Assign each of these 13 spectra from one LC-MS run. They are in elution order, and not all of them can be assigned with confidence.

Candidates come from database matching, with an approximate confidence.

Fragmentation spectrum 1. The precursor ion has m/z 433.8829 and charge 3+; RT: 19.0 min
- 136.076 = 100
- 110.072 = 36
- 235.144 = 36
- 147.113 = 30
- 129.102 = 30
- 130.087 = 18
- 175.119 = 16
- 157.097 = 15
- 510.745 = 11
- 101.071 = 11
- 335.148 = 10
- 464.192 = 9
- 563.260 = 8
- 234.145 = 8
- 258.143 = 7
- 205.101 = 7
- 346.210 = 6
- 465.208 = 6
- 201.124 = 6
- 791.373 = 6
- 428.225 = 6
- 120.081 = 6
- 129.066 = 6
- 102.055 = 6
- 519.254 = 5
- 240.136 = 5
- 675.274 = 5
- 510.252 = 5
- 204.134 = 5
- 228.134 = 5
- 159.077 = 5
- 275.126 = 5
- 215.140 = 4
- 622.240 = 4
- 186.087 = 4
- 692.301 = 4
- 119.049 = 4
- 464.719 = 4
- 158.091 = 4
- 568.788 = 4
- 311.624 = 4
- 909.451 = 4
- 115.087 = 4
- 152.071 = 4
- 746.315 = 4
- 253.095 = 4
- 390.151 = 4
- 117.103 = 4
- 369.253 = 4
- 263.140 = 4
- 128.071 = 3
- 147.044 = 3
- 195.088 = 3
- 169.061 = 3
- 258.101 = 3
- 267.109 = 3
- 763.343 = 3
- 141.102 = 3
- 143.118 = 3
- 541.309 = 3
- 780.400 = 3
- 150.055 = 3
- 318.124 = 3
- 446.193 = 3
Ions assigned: 147.113 [y1 +K]; 346.210 [y3 +AQ]; 780.400 [y6 +YRN[+0.9840]]; 909.451 [y7 +E]; 519.254 [y8++ +Q]; 568.788 [y9++ +V]; 263.140 [b2 +YV]; 129.102 [y1-H2O]; 130.087 [y1-NH3]; 258.143 [y2-NH3]; 510.252 [y8-H2O++]; 510.745 [y8-NH3++]; 235.144 [a2]; 228.134 [int. VQ]; 101.071 [immonium Q]; 102.055 [immonium E]; 136.076 [immonium Y]
Peptide matches:
  YVQEYRN[+0.9840]AQK [90%]
  YVQEYRNAQ[+0.9840]K [5%]
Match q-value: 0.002 | Protein's organism: Caenorhabditis elegans

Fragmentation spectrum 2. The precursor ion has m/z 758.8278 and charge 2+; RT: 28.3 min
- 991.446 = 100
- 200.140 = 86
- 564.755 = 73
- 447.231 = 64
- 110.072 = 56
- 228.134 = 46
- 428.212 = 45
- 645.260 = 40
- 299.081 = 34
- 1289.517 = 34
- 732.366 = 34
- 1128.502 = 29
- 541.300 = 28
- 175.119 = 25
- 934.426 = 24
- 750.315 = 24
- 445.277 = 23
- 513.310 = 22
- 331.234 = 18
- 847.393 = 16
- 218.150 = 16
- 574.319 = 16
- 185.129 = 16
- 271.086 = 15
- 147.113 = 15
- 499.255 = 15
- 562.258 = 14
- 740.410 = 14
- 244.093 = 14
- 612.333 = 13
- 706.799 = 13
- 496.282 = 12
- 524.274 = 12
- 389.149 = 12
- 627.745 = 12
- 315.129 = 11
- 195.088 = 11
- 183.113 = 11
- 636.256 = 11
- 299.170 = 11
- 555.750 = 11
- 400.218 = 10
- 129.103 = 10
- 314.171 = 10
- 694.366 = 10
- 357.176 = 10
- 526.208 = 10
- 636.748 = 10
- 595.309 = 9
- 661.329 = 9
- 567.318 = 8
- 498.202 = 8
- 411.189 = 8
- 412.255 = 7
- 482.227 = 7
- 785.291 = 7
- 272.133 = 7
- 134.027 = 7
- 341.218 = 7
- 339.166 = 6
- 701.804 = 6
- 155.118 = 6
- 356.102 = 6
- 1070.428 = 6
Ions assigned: 175.119 [y1 +R]; 447.231 [y4 +SAN]; 562.258 [y5 +D]; 661.329 [y6 +V]; 732.366 [y7 +A]; 847.393 [y8 +D]; 934.426 [y9 +S]; 991.446 [y10 +G]; 1128.502 [y11 +H]; 564.755 [y11++]; 389.149 [b3 +N[+0.9840]IC[+57.0215]]; 526.208 [b4 +H]; 785.291 [b7 +GSD]; 1070.428 [b10 +AVD]; 272.133 [y2-NH3]; 555.750 [y11-H2O++]; 636.256 [y12-NH3++]; 750.315 [precursor-NH3++]; 195.088 [int. HG]; 110.072 [immonium H]
Peptide matches:
  N[+0.9840]IC[+57.0215]HGSDAVDSANR [85%]
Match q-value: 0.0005 | Protein's organism: Caenorhabditis elegans

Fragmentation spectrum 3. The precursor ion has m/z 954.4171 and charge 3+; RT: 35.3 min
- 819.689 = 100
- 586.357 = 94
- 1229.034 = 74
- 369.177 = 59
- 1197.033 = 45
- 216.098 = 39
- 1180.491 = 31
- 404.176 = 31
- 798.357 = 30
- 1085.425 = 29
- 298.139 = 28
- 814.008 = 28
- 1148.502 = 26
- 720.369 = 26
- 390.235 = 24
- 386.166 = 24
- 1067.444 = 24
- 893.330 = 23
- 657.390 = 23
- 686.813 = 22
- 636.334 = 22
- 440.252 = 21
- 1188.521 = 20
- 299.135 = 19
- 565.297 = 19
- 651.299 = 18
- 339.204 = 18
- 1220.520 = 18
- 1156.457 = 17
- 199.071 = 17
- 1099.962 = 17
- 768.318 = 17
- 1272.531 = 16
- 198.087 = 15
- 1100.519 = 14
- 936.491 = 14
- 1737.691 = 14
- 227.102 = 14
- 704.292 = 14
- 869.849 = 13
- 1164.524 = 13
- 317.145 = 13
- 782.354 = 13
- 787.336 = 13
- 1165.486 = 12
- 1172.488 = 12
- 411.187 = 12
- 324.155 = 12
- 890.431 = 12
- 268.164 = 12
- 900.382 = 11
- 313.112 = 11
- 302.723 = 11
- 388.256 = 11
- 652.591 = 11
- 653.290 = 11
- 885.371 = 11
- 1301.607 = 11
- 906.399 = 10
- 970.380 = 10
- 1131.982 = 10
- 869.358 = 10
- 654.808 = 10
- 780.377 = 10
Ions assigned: 388.256 [y3 +QLK]; 720.369 [y6 +AM[+15.9949]N]; 1164.524 [y10]; 1301.607 [y11 +H]; 651.299 [y11++]; 686.813 [y12++ +A]; 1067.444 [y19++]; 1131.982 [y20++ +E]; 1180.491 [y21++ +P]; 1229.034 [y22++ +P]; 1272.531 [y23++ +S]; 317.145 [b3 +TSQ]; 404.176 [b4 +S]; 1148.502 [y21-CH4SO++]; 1197.033 [y22-CH4SO++]; 1220.520 [y22-NH3++]; 299.135 [b3-H2O]; 386.166 [b4-H2O]; 324.155 [int. PPE]; 411.187 [int. SPPE]; 653.290 [int. PPESNQ]
Peptide matches:
  TSQSPPESNQETSDAHNQSDAM[+15.9949]NQLK isolated at M+1 [90%]
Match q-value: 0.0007 | Protein's organism: Caenorhabditis elegans

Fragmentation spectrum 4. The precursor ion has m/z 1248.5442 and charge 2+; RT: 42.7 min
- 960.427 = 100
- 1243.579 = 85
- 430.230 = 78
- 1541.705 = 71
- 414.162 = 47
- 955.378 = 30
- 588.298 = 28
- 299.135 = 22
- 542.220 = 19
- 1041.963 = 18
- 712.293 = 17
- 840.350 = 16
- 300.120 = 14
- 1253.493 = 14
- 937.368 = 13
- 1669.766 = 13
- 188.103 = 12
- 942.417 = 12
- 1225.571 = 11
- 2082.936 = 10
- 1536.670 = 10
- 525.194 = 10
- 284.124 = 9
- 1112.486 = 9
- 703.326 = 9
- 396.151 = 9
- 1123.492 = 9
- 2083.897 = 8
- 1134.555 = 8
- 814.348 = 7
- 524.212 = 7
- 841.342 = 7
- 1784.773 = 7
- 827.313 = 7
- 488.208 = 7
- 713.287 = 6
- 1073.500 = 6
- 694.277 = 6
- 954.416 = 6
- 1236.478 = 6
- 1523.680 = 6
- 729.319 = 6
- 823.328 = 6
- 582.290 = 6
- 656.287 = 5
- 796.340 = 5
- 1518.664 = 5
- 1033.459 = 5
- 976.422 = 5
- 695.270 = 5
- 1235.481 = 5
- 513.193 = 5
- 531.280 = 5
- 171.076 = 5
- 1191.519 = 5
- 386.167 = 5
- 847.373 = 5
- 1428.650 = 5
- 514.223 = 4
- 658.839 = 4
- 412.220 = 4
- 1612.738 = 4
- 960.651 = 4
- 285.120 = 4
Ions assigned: 430.230 [y4]; 531.280 [y5 +T]; 588.298 [y6 +G]; 703.326 [y7 +D]; 847.373 [y9 +GS]; 960.427 [y10 +P[+15.9949]]; 1073.500 [y11 +L]; 1243.579 [y13 +P[+15.9949]G]; 1428.650 [y15 +GQ]; 1541.705 [y16 +P[+15.9949]]; 1612.738 [y17 +A]; 1669.766 [y18 +G]; 1784.773 [y19 +D]; 2082.936 [y22 +P[+15.9949]GQ]; 1041.963 [y22++]; 1191.519 [y25++ +P[+15.9949]GE]; 285.120 [b4]; 414.162 [b5 +E]; 712.293 [b8 +P[+15.9949]GQ]; 827.313 [b9 +D]; 955.378 [b11 +GA]; 1253.493 [b14 +P[+15.9949]GQ]; 1536.670 [b17 +P[+15.9949]GL]; 412.220 [y4-H2O]; 942.417 [y10-H2O]; 1225.571 [y13-H2O]; 1523.680 [y16-H2O]; 976.422 [y21-H2O++]; 1033.459 [y22-NH3++]; 396.151 [b5-H2O]; 694.277 [b8-H2O]; 695.270 [b8-NH3]; 937.368 [b11-H2O]; 1235.481 [b14-H2O]; 1236.478 [b14-NH3]; 1518.664 [b17-H2O]; 386.167 [a5]; 171.076 [int. GP[+15.9949]]; 284.124 [int. PGE]; 299.135 [int. P[+15.9949]GQ]; 300.120 [int. P[+15.9949]GE]; 542.220 [int. P[+15.9949]GQDGA]; 582.290 [int. P[+15.9949]GQP[+15.9949]GL]
Peptide matches:
  GGP[+15.9949]GEP[+15.9949]GQDGAP[+15.9949]GQP[+15.9949]GLP[+15.9949]GSDGTPGEK [70%]

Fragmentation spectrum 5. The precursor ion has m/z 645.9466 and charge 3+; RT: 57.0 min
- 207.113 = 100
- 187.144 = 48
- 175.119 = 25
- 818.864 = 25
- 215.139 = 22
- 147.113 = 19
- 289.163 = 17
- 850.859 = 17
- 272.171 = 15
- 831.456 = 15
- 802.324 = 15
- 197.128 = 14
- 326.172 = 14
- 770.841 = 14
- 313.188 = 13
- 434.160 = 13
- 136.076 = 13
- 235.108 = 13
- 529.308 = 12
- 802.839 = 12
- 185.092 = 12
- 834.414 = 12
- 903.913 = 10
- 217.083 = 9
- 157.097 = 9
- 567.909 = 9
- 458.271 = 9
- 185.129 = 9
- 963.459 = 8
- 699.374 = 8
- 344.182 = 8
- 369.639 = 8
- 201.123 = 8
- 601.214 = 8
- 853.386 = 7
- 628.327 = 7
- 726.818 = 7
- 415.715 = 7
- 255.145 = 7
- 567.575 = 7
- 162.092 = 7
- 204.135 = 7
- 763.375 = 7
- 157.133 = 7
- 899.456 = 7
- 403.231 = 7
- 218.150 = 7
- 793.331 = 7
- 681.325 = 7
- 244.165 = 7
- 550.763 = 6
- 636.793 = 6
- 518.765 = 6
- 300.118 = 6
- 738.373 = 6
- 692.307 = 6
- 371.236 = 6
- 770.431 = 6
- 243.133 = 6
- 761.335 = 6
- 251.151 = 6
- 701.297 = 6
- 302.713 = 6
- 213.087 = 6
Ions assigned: 175.119 [y1 +R]; 272.171 [y2 +P]; 371.236 [y3 +V]; 458.271 [y4 +S]; 529.308 [y5 +A]; 763.375 [y7 +SM[+15.9949]]; 834.414 [y8 +A]; 963.459 [y9 +E]; 550.763 [y10++ +H]; 636.793 [y12++ +GD]; 701.297 [y13++ +E]; 802.324 [y15++ +SD]; 850.859 [y16++ +P]; 567.575 [y16+++]; 235.108 [b2 +SF]; 255.145 [y2-NH3]; 699.374 [y7-CH4SO]; 899.456 [y9-CH4SO]; 692.307 [y13-H2O++]; 793.331 [y15-H2O++]; 818.864 [y16-CH4SO++]; 207.113 [a2]; 300.118 [int. PSD]; 567.909 [y16+++ M+1]
Peptide matches:
  SFPSDEGDHEASM[+15.9949]ASVPR isolated at M+1 [99%]
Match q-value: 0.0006 | Protein's organism: Caenorhabditis elegans

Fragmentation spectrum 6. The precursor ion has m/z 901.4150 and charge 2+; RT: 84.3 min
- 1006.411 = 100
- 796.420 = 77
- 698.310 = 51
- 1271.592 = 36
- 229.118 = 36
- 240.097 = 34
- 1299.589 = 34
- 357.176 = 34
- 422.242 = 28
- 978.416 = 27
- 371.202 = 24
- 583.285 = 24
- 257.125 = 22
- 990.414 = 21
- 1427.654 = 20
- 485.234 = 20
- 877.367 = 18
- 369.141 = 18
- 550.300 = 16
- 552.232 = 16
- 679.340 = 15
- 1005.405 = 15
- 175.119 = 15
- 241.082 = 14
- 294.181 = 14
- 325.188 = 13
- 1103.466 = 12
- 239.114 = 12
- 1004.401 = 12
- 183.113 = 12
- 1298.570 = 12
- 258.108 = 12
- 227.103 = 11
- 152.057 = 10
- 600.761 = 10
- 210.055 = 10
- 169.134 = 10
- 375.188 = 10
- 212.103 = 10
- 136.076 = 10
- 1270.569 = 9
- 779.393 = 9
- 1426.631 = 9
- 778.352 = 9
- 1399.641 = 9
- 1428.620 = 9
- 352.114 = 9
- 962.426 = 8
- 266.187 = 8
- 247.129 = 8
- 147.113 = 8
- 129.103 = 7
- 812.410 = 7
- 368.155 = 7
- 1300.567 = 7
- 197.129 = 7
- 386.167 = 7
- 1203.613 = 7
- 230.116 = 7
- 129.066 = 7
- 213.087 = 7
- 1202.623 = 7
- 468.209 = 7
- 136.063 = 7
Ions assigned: no ion series assigned
Peptide matches: unidentified

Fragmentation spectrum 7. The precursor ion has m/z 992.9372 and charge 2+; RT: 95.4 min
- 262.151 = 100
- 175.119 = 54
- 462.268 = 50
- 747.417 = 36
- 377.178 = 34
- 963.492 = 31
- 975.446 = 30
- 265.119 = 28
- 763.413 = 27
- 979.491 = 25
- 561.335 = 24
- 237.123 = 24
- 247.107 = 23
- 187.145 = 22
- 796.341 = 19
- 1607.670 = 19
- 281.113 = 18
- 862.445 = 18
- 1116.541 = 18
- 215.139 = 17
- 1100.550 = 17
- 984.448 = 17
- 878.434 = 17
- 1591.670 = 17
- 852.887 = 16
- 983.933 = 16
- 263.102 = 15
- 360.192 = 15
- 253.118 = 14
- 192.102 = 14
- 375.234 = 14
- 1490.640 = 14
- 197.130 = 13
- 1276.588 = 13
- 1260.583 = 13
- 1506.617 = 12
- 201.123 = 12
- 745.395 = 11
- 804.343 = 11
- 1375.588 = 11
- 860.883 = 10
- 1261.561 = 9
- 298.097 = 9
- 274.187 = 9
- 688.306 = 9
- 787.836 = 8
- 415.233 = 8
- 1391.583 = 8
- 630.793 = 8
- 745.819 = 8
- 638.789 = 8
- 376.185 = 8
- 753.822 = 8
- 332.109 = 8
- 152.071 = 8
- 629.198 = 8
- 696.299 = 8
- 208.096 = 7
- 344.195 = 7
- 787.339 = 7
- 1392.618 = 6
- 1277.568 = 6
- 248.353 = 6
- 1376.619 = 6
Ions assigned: 175.119 [y1 +R]; 274.187 [y2 +V]; 375.234 [y3 +T]; 462.268 [y4 +S]; 561.335 [y5 +V]; 763.413 [y6 +W[+15.9949]]; 878.434 [y7 +D]; 979.491 [y8 +T]; 1116.541 [y9 +H]; 1276.588 [y10 +C[+57.0215]]; 638.789 [y10++]; 1391.583 [y11 +D]; 696.299 [y11++]; 1506.617 [y12 +D]; 753.822 [y12++]; 1607.670 [y13 +T]; 804.343 [y13++]; 860.883 [y14++ +I]; 265.119 [b2 +YT]; 745.395 [y6-H2O]; 247.107 [b2-H2O]; 360.192 [b3-H2O]; 237.123 [a2]; 983.933 [precursor-H2O++]; 187.145 [int. TI-CO]; 197.130 [int. TI-H2O]; 201.123 [int. TV]; 215.139 [int. TI]; 298.097 [int. C[+57.0215]H]; 332.109 [int. TDD]
Peptide matches:
  YTITDDC[+57.0215]HTDW[+15.9949]VSTVR [20%]
  YTITDDC[+57.0215]H[+15.9949]TDWVSTVR [10%]

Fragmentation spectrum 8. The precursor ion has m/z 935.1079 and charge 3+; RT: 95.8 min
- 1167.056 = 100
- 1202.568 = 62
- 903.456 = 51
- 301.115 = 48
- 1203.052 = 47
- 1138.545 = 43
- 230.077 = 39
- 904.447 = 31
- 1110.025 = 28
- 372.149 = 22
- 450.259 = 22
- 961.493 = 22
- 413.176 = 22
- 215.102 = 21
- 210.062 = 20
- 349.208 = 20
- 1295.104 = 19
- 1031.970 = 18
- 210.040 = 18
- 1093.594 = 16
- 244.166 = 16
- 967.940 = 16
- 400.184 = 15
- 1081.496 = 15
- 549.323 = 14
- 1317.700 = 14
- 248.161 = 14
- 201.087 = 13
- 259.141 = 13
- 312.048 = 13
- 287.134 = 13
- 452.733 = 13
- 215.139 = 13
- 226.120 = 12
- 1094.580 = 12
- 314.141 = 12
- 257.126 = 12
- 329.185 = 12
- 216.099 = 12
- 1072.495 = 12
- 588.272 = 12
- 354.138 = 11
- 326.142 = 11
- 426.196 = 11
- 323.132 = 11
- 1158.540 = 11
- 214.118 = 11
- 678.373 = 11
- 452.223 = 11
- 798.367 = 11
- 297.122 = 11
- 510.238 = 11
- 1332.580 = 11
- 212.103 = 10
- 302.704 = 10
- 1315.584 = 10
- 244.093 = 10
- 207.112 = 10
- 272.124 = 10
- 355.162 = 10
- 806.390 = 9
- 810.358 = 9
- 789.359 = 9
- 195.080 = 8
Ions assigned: 248.161 [y2 +TK]; 349.208 [y3 +T]; 450.259 [y4 +T]; 549.323 [y5 +V]; 678.373 [y6 +E]; 961.493 [y8 +PW]; 1317.700 [y11 +RVT]; 967.940 [y16++]; 1031.970 [y17++ +Q]; 1081.496 [y18++ +V]; 1110.025 [y19++ +G]; 1138.545 [y20++ +G]; 1167.056 [y21++ +G]; 1202.568 [y22++ +A]; 1295.104 [y25++ +GGA]; 215.102 [b2 +VN[+0.9840]]; 272.124 [b3 +G]; 400.184 [b5 +GA]; 1072.495 [y18-H2O++]; 1158.540 [y21-NH3++]; 510.238 [b7-H2O]; 214.118 [int. GGV]; 230.077 [int. N[+0.9840]GG]; 257.126 [int. GGAA]; 301.115 [int. N[+0.9840]GGA]
Peptide matches:
  VN[+0.9840]GGAAGGGVQEDEEDRVTPWEVTTTK [95%]
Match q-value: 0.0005 | Protein's organism: Caenorhabditis elegans

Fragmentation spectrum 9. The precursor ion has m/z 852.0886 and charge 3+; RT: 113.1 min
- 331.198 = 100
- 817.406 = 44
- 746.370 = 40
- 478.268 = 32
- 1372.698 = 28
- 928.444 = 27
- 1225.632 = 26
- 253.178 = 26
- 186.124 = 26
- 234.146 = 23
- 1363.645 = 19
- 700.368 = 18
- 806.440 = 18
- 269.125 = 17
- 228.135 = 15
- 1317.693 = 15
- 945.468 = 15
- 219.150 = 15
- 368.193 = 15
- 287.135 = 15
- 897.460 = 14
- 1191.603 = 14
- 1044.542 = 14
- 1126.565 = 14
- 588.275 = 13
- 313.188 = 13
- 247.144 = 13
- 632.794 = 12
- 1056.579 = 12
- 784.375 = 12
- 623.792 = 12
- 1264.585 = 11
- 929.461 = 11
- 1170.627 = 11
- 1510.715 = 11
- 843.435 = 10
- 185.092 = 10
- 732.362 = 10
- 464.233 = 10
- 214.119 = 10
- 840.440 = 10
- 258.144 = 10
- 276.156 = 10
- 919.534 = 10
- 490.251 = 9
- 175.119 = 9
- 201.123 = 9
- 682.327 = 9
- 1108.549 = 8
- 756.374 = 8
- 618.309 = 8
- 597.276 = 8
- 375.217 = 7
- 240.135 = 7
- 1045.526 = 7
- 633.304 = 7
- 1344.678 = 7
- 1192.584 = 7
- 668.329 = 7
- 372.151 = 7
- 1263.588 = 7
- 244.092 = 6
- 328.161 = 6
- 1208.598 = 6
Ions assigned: 276.156 [y2 +EK]; 490.251 [y4 +DV]; 618.309 [y5 +Q]; 746.370 [y7 +GA]; 817.406 [y8 +A]; 945.468 [y9 +Q]; 1044.542 [y10 +V]; 1191.603 [y11 +F]; 228.135 [b2 +LN]; 597.276 [b10++]; 1264.585 [b11 +A]; 632.794 [b11++]; 1363.645 [b12 +V]; 682.327 [b12++]; 1510.715 [b13 +F]; 258.144 [y2-H2O]; 928.444 [y9-NH3]; 464.233 [y9-H2O++]; 1344.678 [y13-NH3]; 588.275 [b10-H2O++]; 623.792 [b11-H2O++]; 328.161 [int. QAGA]; 372.151 [int. GAQD]
Peptide matches:
  LNSFTERDQ[+0.9840]TAVFVQAGAQDVEK [60%]
  LN[+0.9840]SFTERDQTAVFVQAGAQDVEK [15%]
  LNSFTER[+0.9840]DQTAVFVQAGAQDVEK [10%]
Protein's organism: Caenorhabditis elegans

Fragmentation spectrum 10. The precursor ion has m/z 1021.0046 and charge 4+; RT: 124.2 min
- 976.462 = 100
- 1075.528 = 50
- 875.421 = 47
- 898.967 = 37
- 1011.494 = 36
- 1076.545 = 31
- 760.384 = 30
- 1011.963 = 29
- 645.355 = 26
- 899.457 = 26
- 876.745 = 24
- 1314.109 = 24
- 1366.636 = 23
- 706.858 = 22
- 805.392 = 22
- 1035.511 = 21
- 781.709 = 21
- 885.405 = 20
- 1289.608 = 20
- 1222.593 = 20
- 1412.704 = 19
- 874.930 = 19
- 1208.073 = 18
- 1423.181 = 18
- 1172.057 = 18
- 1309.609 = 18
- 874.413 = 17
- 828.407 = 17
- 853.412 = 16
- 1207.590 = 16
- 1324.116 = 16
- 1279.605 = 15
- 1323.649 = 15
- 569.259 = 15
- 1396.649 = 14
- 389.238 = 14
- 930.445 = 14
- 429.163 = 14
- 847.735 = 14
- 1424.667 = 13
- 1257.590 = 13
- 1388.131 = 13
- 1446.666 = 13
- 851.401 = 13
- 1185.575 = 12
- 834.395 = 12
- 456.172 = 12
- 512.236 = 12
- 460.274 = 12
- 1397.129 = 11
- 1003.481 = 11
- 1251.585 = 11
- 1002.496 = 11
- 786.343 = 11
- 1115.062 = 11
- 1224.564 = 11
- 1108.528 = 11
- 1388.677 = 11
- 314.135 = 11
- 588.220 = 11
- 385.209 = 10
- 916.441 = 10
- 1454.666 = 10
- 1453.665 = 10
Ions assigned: 389.238 [y3 +IEK]; 460.274 [y4 +A]; 645.355 [y6 +GQ]; 760.384 [y7 +D]; 875.421 [y8 +D]; 976.462 [y9 +T]; 1075.528 [y10 +V]; 1222.593 [y11 +F]; 1309.609 [y12 +S]; 1366.636 [y13 +G]; 1453.665 [y14 +S]; 1423.181 [y28++]; 1289.608 [y38+++]; 1076.545 [b21-NH3++]; 314.135 [int. PTD]; 429.163 [int. PTDD]; 1454.666 [y14 M+1]
Peptide matches:
  VLPTDDSGNVVHPITRPDGTPLGTDASGSFVTDDGQAIEK isolated at M+2 [85%]
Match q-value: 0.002 | Protein's organism: Caenorhabditis elegans

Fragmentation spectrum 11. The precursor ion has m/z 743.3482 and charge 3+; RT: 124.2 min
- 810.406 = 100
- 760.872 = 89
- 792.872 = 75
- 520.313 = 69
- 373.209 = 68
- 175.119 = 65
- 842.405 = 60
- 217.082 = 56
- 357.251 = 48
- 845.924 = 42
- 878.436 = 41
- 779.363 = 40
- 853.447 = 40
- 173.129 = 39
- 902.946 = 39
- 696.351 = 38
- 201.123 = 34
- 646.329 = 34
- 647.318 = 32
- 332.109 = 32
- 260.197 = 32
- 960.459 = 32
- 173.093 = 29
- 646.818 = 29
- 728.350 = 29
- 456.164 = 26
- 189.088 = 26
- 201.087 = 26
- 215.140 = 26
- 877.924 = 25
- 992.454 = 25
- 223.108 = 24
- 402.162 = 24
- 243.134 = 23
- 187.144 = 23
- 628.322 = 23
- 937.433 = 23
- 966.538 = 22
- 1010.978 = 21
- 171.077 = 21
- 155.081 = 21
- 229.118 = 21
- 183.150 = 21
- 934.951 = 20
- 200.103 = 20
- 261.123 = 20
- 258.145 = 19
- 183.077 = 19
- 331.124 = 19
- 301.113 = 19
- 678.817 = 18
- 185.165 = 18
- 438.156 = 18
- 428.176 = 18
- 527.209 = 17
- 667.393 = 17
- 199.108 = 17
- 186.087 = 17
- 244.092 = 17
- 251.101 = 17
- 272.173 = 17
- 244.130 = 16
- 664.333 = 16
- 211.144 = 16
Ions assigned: 175.119 [y1 +R]; 646.329 [y5]; 678.817 [y11++]; 728.350 [y12++ +V]; 792.872 [y13++ +E]; 842.405 [y14++ +V]; 877.924 [y15++ +A]; 934.951 [y16++ +N]; 992.454 [y17++ +D]; 244.130 [b3 +AAT]; 628.322 [y5-H2O]; 646.818 [y11-CH4SO++]; 696.351 [y12-CH4SO++]; 760.872 [y13-CH4SO++]; 810.406 [y14-CH4SO++]; 845.924 [y15-CH4SO++]; 902.946 [y16-CH4SO++]; 960.459 [y17-CH4SO++]; 527.209 [b6-NH3]; 301.113 [int. DNA]; 331.124 [int. TDN]; 402.162 [int. ATDN]; 647.318 [y11-CH4SO++ M+1]
Peptide matches:
  AATDNAVEVTM[+15.9949]AYLDEARDR isolated at M+1 [90%]
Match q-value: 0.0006 | Protein's organism: Caenorhabditis elegans

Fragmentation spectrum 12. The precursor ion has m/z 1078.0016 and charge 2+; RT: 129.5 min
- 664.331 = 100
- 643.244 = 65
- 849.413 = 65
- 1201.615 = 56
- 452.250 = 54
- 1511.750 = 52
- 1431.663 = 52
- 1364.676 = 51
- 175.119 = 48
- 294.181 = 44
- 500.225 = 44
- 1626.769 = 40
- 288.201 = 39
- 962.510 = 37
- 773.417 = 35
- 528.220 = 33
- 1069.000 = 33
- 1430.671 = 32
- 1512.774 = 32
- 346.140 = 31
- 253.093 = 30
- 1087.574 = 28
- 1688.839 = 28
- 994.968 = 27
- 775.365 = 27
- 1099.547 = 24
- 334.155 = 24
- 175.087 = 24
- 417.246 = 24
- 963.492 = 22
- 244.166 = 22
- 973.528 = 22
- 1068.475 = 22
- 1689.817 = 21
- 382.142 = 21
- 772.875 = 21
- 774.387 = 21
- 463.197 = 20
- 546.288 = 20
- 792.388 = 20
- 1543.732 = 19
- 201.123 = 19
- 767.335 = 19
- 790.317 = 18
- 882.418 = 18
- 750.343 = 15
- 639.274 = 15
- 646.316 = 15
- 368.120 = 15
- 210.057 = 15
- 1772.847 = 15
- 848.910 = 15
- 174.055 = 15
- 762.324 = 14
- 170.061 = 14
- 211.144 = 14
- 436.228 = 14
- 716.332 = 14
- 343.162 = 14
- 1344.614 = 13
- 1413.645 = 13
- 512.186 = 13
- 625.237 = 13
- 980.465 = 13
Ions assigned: 175.119 [y1 +R]; 288.201 [y2 +L]; 417.246 [y3 +E]; 546.288 [y4 +E]; 773.417 [y6 +NI]; 973.528 [y8 +SI]; 1087.574 [y9 +N]; 1201.615 [y10 +N]; 1364.676 [y11 +Y]; 1511.750 [y12 +F]; 1626.769 [y13 +D]; 882.418 [y14++ +H]; 528.220 [b5]; 643.244 [b6 +D]; 790.317 [b7 +F]; 625.237 [b6-H2O]; 500.225 [a5]; 762.324 [a7]; 1068.475 [precursor-H2O++]; 1069.000 [precursor-NH3++]; 368.120 [int. DHD]
Peptide matches:
  AGFDHDFYNNSINIEELR isolated at M+1 [99%]
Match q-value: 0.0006 | Protein's organism: Caenorhabditis elegans

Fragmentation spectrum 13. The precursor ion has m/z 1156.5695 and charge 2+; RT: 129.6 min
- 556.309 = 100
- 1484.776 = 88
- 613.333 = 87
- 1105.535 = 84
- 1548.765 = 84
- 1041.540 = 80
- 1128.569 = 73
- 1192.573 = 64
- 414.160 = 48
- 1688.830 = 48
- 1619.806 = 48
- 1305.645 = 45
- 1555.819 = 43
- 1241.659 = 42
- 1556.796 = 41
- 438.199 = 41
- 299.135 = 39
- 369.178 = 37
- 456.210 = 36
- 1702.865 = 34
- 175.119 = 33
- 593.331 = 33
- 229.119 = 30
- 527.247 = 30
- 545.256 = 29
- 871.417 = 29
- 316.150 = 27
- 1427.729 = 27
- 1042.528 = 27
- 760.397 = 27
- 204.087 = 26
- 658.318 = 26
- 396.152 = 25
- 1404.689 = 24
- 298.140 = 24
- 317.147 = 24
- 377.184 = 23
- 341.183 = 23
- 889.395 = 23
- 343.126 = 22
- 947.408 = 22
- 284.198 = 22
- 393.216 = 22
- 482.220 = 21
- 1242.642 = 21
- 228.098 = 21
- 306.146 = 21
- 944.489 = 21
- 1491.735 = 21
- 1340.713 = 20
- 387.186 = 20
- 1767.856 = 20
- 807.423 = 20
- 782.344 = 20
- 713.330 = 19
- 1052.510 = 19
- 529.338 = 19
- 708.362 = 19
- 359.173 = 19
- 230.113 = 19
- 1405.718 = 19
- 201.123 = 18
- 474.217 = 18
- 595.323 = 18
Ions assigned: 393.216 [y3 +M[+15.9949]VK]; 593.331 [y5 +SL]; 708.362 [y6 +D]; 871.417 [y7 +Y]; 1105.535 [y9 +PH]; 1192.573 [y10 +S]; 1305.645 [y11 +I]; 1491.735 [y13 +SV]; 1548.765 [y14 +G]; 1619.806 [y15 +A]; 229.119 [b2 +LD]; 316.150 [b3 +S]; 387.186 [b4 +A]; 474.217 [b5 +S]; 545.256 [b6 +A]; 807.423 [y7-CH4SO]; 1041.540 [y9-CH4SO]; 1128.569 [y10-CH4SO]; 1340.713 [y12-CH4SO]; 1484.776 [y14-CH4SO]; 1702.865 [y16-CH4SO]; 298.140 [b3-H2O]; 369.178 [b4-H2O]; 456.210 [b5-H2O]; 527.247 [b6-H2O]; 889.395 [b10-H2O]; 201.123 [a2]; 230.113 [int. ASA]; 306.146 [int. SAF]; 317.147 [int. SASA]
Peptide matches:
  LDSASAFAGSVISPHYDSLM[+15.9949]VK isolated at M+1 [99%]
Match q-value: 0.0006 | Protein's organism: Caenorhabditis elegans

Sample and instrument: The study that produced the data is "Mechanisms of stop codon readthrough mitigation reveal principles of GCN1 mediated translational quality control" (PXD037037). The study covers Caenorhabditis elegans and Homo sapiens. Proteolytic enzyme: trypsin. Instrument: Q Exactive HF (fragmentation by HCD).